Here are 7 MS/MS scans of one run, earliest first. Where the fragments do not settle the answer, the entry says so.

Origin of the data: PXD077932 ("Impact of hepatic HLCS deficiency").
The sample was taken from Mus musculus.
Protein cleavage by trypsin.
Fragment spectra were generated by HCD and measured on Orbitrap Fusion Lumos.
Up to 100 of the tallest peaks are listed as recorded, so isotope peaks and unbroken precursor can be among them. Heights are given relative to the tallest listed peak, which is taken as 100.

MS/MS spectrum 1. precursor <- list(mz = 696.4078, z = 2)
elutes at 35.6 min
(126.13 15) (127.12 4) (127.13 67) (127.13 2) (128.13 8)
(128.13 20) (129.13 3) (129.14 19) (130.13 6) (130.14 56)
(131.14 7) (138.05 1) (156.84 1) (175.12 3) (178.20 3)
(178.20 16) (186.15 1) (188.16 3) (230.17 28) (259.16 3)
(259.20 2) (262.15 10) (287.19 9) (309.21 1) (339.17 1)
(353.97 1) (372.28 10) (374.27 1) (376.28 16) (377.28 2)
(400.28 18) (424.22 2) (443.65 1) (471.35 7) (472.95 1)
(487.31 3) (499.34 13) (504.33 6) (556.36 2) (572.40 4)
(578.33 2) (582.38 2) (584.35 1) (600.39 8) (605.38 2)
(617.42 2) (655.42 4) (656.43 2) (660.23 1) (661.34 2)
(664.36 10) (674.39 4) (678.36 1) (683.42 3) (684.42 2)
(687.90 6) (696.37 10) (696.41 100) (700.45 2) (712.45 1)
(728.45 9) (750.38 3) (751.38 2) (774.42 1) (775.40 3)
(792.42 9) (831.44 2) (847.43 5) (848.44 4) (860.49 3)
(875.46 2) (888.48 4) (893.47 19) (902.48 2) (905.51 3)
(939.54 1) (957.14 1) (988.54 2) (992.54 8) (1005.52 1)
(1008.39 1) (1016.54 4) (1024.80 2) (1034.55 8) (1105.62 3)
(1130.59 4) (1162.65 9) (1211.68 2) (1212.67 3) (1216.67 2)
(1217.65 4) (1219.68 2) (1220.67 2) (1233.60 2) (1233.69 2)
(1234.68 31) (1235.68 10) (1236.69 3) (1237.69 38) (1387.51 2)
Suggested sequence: (+229.16)-GLVTQC(+57.02)QK(+229.16)
Reliability: 99%
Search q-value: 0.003
Taxon: Mus musculus
Fragment assignments: 376.28 y1, 504.33 y2, 664.36 y3, 792.42 y4, 893.47 y5, 992.54 y6, 1105.62 y7, 287.19 b1, 400.28 b2, 499.34 b3, 600.39 b4, 728.45 b5, 888.48 b6, 1016.54 b7, 487.31 y2-NH3, 775.40 y4-NH3, 875.46 y5-H2O, 582.38 b4-H2O, 259.20 a1, 372.28 a2, 471.35 a3, 572.40 a4, 700.45 a5, 860.49 a6, 988.54 a7, 687.90 precursor-NH3^2, 696.41 precursor^2, 230.17 tag ion, 126.13 reporter, 127.12 reporter, 127.13 reporter, 127.13 reporter, 128.13 reporter, 128.13 reporter, 129.13 reporter, 129.14 reporter, 130.13 reporter, 130.14 reporter, 131.14 reporter, 377.28 y1 13C

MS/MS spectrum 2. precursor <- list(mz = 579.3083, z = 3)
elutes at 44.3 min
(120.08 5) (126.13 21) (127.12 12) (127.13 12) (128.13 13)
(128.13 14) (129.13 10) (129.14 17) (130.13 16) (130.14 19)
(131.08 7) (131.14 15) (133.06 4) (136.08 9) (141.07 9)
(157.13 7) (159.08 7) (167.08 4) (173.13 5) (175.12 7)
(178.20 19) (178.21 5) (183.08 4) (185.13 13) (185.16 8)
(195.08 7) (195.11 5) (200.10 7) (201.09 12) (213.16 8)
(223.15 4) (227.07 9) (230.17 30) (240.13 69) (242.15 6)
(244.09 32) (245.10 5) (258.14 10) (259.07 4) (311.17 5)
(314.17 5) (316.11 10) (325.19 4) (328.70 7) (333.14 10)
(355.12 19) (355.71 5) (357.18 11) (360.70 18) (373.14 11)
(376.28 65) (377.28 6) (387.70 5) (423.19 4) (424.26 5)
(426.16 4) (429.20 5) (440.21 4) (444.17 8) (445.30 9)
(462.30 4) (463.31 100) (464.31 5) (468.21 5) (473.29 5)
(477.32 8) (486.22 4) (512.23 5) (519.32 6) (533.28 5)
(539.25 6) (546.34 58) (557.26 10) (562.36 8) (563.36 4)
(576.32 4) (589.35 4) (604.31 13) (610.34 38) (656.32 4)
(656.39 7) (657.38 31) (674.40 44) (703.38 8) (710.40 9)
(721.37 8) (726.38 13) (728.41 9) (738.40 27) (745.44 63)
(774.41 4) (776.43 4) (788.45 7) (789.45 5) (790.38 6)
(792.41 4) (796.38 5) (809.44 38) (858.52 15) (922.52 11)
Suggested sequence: GTVLAEDQLAQM(+15.99)SK(+229.16)
Reliability: 99%
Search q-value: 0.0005
Taxon: Mus musculus
Fragment assignments: 376.28 y1, 463.31 y2, 610.34 y3, 738.40 y4, 809.44 y5, 922.52 y6, 159.08 b2, 258.14 b3, 445.30 y2-H2O, 223.15 y2-H2O^2, 546.34 y3-CH4SO, 674.40 y4-CH4SO, 721.37 y4-NH3, 360.70 y4-H2O^2, 745.44 y5-CH4SO, 792.41 y5-NH3, 858.52 y6-CH4SO, 141.07 b2-H2O, 240.13 b3-H2O, 424.26 b5-H2O, 796.38 b8-H2O, 314.17 internal-LAE, 316.11 internal-AED, 355.12 internal-EDQ-H2O, 357.18 internal-DQL, 373.14 internal-EDQ, 429.20 internal-LAED, 444.17 internal-AEDQ, 486.22 internal-EDQL, 230.17 tag ion, 126.13 reporter, 127.12 reporter, 127.13 reporter, 128.13 reporter, 128.13 reporter, 129.13 reporter, 129.14 reporter, 130.13 reporter, 130.14 reporter, 131.14 reporter, 377.28 y1 13C, 464.31 y2 13C

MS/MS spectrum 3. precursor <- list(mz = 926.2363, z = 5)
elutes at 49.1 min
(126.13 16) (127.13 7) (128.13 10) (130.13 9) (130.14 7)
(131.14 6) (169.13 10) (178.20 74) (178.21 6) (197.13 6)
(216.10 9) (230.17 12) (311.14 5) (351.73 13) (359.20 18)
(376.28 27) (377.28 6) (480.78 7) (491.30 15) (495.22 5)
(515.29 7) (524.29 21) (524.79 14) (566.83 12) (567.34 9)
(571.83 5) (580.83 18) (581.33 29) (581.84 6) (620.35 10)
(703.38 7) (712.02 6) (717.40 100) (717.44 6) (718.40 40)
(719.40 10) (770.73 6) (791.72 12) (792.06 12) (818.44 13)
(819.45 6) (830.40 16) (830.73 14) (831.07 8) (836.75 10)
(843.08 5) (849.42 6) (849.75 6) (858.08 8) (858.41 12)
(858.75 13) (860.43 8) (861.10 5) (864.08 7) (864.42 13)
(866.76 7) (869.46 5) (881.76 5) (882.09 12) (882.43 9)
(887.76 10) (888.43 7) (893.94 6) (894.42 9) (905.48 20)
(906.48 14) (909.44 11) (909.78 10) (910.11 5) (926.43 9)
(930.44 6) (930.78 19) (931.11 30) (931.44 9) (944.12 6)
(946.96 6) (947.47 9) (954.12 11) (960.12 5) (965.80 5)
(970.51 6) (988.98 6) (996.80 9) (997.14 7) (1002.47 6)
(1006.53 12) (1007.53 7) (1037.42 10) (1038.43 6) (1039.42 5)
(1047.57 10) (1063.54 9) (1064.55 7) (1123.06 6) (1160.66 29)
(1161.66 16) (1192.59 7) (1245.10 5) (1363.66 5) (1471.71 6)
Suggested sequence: (+229.16)-K(+229.16)DEESIPM(+15.99)ETEETHLEDTAESQQNGEEGTSTPEDK(+229.16) via the M+3 peak
Reliability: 80%
Close rivals: (+229.16)-K(+229.16)DEESIPM(+15.99)ETEETHLEDTAESQQN(+0.98)GEEGTSTPEDK(+229.16) via the M+2 peak (15%)
Taxon: Mus musculus
Fragment assignments (top candidate): 376.28 y1, 491.30 y2, 620.35 y3, 717.40 y4, 359.20 y4^2, 818.44 y5, 905.48 y6, 1006.53 y7, 1063.54 y8, 1192.59 y9, 351.73 b2^2, 480.78 b4^2, 1047.57 b5, 524.29 b5^2, 1160.66 b6, 580.83 b6^2, 946.96 b12^2, 791.72 b16^3, 930.44 b20^3, 515.29 b5-H2O^2, 571.83 b6-H2O^2, 988.98 b13-NH3^2, 216.10 internal-SQ, 495.22 internal-HLED, 230.17 tag ion, 126.13 reporter, 127.13 reporter, 128.13 reporter, 130.13 reporter, 130.14 reporter, 131.14 reporter, 377.28 y1 13C, 524.79 b5^2 13C, 581.33 b6^2 13C, 581.84 b6^2 13C2, 718.40 y4 13C, 719.40 y4 13C2, 792.06 b16^3 13C, 819.45 y5 13C, 906.48 y6 13C, 930.78 b20^3 13C, 931.11 b20^3 13C2, 931.44 b20^3 13C3, 947.47 b12^2 13C, 1007.53 y7 13C, 1064.55 y8 13C, 1161.66 b6 13C

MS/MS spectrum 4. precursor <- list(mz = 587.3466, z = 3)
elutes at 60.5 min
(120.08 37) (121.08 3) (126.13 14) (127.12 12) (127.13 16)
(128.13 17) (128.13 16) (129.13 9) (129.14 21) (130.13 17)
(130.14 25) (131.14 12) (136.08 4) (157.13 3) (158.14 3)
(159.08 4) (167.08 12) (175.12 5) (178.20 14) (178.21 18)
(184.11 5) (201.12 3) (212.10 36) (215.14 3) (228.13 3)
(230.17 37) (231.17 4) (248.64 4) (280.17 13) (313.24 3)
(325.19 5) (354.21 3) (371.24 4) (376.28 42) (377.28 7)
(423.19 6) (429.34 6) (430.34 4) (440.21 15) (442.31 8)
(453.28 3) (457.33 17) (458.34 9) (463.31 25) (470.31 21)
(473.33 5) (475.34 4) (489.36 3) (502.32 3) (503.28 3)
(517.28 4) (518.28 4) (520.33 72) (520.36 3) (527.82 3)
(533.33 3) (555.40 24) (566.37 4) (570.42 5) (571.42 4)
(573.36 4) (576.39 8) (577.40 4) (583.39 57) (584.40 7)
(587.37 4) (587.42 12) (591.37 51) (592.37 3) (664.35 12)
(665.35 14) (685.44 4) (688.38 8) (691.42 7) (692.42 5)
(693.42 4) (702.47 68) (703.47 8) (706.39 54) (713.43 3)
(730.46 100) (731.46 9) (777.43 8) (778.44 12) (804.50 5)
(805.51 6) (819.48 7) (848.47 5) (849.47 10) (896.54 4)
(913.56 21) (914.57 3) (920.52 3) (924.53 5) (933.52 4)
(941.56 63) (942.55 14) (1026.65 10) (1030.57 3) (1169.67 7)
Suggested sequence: RTLVLFPNIDAGSK(+229.16)
Reliability: 99%
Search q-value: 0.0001
Taxon: Mus musculus
Fragment assignments: 376.28 y1, 463.31 y2, 520.33 y3, 591.37 y4, 706.39 y5, 819.48 y6, 933.52 y7, 1030.57 y8, 371.24 b3, 470.31 b4, 583.39 b5, 730.46 b6, 941.56 b8, 527.82 b9^2, 1169.67 b10, 502.32 y3-H2O, 573.36 y4-H2O, 688.38 y5-H2O, 354.21 b3-NH3, 453.28 b4-NH3, 566.37 b5-NH3, 713.43 b6-NH3, 924.53 b8-NH3, 442.31 a4, 555.40 a5, 702.47 a6, 913.56 a8, 184.11 internal-PN-CO, 212.10 internal-PN, 215.14 internal-TL, 228.13 internal-NI, 325.19 internal-PNI, 440.21 internal-PNID, 120.08 Imm-F, 230.17 tag ion, 126.13 reporter, 127.12 reporter, 127.13 reporter, 128.13 reporter, 128.13 reporter, 129.13 reporter, 129.14 reporter, 130.13 reporter, 130.14 reporter, 131.14 reporter, 121.08 Imm-F 13C, 231.17 tag ion 13C, 377.28 y1 13C, 584.40 b5 13C, 592.37 y4 13C, 703.47 a6 13C, 731.46 b6 13C, 914.57 a8 13C, 942.55 b8 13C

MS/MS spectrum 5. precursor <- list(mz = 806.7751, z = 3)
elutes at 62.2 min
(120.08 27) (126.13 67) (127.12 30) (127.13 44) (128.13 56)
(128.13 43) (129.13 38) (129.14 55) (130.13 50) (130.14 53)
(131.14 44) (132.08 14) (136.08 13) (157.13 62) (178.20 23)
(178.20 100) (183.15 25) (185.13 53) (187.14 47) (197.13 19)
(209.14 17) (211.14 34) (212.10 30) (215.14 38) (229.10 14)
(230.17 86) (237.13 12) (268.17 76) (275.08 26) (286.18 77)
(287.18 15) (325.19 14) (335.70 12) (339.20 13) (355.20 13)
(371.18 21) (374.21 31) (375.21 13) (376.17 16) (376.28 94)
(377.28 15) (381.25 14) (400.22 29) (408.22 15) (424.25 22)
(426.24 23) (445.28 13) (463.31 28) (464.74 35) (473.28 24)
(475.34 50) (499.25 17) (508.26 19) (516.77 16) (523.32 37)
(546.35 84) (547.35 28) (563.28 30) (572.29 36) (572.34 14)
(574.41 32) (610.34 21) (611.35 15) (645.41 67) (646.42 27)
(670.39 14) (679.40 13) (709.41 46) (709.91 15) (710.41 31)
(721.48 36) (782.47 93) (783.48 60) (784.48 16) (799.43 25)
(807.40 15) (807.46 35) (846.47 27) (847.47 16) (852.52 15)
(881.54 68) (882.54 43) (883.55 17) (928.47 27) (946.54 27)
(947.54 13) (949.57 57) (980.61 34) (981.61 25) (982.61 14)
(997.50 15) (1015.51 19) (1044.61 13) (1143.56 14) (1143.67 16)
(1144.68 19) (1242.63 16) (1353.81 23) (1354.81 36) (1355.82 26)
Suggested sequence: AITIASAVNC(+57.02)PLYVVHVM(+15.99)SK(+229.16)
Reliability: 90%
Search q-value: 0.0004
Taxon: Mus musculus
Fragment assignments: 376.28 y1, 463.31 y2, 610.34 y3, 709.41 y4, 846.47 y5, 473.28 y6^2, 1044.61 y7, 185.13 b2, 286.18 b3, 546.35 y3-CH4SO, 645.41 y4-CH4SO, 782.47 y5-CH4SO, 881.54 y6-CH4SO, 980.61 y7-CH4SO, 1143.67 y8-CH4SO, 1353.81 y10-CH4SO, 268.17 b3-H2O, 381.25 b4-H2O, 157.13 a2, 371.18 internal-C(+57.02)PL, 374.21 internal-PLY, 572.34 internal-PLYVV, 136.08 Imm-Y, 230.17 tag ion, 126.13 reporter, 127.12 reporter, 127.13 reporter, 128.13 reporter, 128.13 reporter, 129.13 reporter, 129.14 reporter, 130.13 reporter, 130.14 reporter, 131.14 reporter, 287.18 b3 13C, 375.21 internal-PLY 13C, 377.28 y1 13C, 547.35 y3-CH4SO 13C, 611.35 y3 13C, 646.42 y4-CH4SO 13C, 710.41 y4 13C, 783.48 y5-CH4SO 13C, 784.48 y5-CH4SO 13C2, 847.47 y5 13C, 882.54 y6-CH4SO 13C, 883.55 y6-CH4SO 13C2, 981.61 y7-CH4SO 13C, 982.61 y7-CH4SO 13C2, 1144.68 y8-CH4SO 13C, 1354.81 y10-CH4SO 13C, 1355.82 y10-CH4SO 13C2

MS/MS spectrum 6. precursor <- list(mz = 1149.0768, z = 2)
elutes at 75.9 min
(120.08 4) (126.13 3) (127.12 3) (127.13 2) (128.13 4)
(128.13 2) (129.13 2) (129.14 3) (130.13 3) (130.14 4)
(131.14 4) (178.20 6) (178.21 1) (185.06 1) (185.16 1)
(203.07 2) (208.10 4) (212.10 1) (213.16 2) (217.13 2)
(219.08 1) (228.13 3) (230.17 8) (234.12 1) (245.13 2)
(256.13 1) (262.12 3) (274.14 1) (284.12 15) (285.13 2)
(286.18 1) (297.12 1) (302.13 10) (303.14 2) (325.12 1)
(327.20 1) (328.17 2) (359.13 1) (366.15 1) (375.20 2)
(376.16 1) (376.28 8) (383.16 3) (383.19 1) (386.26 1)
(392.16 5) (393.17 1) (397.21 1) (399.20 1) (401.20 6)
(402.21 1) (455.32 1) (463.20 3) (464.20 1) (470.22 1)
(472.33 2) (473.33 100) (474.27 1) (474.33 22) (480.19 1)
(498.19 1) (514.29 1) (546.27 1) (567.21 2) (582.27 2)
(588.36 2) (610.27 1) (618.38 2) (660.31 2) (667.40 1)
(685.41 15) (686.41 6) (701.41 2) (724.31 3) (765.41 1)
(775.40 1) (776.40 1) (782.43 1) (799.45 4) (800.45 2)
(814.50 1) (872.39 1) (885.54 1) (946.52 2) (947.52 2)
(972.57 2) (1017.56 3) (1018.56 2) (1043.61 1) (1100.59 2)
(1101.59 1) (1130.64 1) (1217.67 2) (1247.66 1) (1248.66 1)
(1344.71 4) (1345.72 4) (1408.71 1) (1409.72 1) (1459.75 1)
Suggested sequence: DSVVLNFNPFM(+15.99)AFNPDPK(+229.16)
Reliability: 98%
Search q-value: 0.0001
Taxon: Mus musculus
Fragment assignments: 376.28 y1, 473.33 y2, 588.36 y3, 685.41 y4, 799.45 y5, 946.52 y6, 1017.56 y7, 1408.71 y10, 203.07 b2, 302.13 b3, 401.20 b4, 514.29 b5, 775.40 b7, 455.32 y2-H2O, 667.40 y4-H2O, 782.43 y5-NH3, 1100.59 y8-CH4SO, 1247.66 y9-CH4SO, 1344.71 y10-CH4SO, 185.06 b2-H2O, 284.12 b3-H2O, 383.19 b4-H2O, 274.14 a3, 185.16 internal-VL-CO, 212.10 internal-NP, 213.16 internal-VL, 217.13 internal-PF-CO, 219.08 internal-M(+15.99)A, 228.13 internal-LN, 234.12 internal-NF-CO, 245.13 internal-PF, 262.12 internal-NF, 286.18 internal-SVV, 327.20 internal-VLN, 366.15 internal-FM(+15.99)A, 375.20 internal-LNF, 376.16 internal-NFN, 392.16 internal-PFM(+15.99), 463.20 internal-PFM(+15.99)A, 474.27 internal-VLNF, 480.19 internal-M(+15.99)AFN, 610.27 internal-PFM(+15.99)AF, 724.31 internal-PFM(+15.99)AFN, 120.08 Imm-F, 230.17 tag ion, 126.13 reporter, 127.12 reporter, 127.13 reporter, 128.13 reporter, 128.13 reporter, 129.13 reporter, 129.14 reporter, 130.13 reporter, 130.14 reporter, 131.14 reporter, 285.13 b3-H2O 13C, 303.14 b3 13C, 393.17 internal-PFM(+15.99) 13C, 402.21 b4 13C, 464.20 internal-PFM(+15.99)A 13C, 474.33 y2 13C, 686.41 y4 13C, 776.40 b7 13C, 800.45 y5 13C, 947.52 y6 13C, 1018.56 y7 13C, 1101.59 y8-CH4SO 13C, 1248.66 y9-CH4SO 13C, 1345.72 y10-CH4SO 13C, 1409.72 y10 13C

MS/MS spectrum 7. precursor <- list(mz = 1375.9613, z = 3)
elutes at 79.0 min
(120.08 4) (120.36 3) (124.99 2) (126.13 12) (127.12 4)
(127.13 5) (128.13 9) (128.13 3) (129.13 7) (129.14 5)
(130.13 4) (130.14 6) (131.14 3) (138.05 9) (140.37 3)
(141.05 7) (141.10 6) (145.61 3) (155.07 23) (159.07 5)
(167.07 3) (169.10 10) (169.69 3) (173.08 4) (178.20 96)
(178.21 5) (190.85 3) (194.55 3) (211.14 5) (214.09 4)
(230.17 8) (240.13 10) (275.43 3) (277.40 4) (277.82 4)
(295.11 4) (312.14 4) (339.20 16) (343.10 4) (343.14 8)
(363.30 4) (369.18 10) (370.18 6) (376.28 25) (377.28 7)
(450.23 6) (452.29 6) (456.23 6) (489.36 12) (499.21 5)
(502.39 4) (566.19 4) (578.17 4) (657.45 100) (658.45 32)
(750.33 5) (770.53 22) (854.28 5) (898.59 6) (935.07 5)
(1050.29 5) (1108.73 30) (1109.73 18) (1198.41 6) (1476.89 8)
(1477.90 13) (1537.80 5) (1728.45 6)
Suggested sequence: FEEC(+57.02)C(+57.02)QENTPMNIFMC(+57.02)TYFM(+15.99)PAAEPLQLPAIK(+229.16)
Reliability: 40%
Close rivals: FEEC(+57.02)C(+57.02)QENTPM(+15.99)NIFMC(+57.02)TYFMPAAEPLQLPAIK(+229.16) (25%); FEEC(+57.02)C(+57.02)QENTPMNIFM(+15.99)C(+57.02)TYFMPAAEPLQLPAIK(+229.16) (25%)
Taxon: Mus musculus
Fragment assignments (top candidate): 376.28 y1, 489.36 y2, 657.45 y4, 770.53 y5, 898.59 y6, 1108.73 y8, 1476.89 y12, 566.19 b4, 854.28 b6, 1198.41 b9, 240.13 internal-PAA, 339.20 internal-PLQ, 343.14 internal-PMN, 369.18 internal-PAAE, 452.29 internal-PLQL, 456.23 internal-PMNI, 578.17 internal-EC(+57.02)C(+57.02)Q, 120.08 Imm-F, 230.17 tag ion, 126.13 reporter, 127.12 reporter, 127.13 reporter, 128.13 reporter, 128.13 reporter, 129.13 reporter, 129.14 reporter, 130.13 reporter, 130.14 reporter, 131.14 reporter, 377.28 y1 13C, 658.45 y4 13C, 1109.73 y8 13C, 1477.90 y12 13C